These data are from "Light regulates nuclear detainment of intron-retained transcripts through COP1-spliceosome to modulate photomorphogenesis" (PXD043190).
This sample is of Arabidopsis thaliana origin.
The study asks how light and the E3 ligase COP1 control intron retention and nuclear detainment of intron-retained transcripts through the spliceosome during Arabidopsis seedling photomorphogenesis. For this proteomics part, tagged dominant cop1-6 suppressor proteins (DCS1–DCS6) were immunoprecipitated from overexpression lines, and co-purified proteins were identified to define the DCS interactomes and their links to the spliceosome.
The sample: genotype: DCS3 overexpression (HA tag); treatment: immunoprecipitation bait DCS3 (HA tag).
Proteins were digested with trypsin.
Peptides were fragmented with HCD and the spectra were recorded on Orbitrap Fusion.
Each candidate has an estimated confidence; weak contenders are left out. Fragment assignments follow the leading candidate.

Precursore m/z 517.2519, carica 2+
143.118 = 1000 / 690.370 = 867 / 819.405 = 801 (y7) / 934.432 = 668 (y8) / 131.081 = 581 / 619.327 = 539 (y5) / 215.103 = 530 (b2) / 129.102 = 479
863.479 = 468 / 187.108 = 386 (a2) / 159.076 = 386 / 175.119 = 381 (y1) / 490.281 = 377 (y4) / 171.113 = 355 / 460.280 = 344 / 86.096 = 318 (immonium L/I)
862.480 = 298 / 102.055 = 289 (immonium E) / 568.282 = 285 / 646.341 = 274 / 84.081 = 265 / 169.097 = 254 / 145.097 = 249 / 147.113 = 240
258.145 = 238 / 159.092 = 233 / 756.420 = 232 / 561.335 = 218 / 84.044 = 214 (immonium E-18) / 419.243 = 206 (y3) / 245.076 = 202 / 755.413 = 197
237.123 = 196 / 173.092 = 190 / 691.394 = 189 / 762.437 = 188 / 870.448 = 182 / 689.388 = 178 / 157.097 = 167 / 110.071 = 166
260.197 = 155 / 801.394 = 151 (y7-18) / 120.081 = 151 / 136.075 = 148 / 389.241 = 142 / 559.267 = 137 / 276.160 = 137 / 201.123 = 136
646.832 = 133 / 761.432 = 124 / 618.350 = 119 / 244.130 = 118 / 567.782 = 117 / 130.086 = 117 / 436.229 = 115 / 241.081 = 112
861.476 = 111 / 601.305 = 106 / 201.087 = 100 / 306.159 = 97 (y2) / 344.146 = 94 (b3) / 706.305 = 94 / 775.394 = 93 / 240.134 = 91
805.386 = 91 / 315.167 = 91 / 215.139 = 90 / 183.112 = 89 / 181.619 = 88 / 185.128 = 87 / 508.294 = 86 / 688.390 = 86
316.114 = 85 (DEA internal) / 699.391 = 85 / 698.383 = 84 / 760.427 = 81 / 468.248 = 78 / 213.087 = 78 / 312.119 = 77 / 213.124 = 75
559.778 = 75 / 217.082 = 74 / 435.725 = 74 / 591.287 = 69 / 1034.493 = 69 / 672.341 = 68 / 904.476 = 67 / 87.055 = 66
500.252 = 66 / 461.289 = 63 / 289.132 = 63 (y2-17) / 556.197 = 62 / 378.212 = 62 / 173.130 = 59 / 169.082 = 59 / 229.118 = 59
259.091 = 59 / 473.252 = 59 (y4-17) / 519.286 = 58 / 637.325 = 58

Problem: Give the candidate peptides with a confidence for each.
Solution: VDEAEALMR [99%]

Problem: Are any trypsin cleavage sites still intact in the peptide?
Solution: The peptide contains none.

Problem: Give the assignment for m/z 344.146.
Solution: For m/z 344.146, the assignment is b3: the first 3 residues (VDE), charge 1+.

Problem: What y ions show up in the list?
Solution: y1, y2, y3, y4, y5, y7 and y8.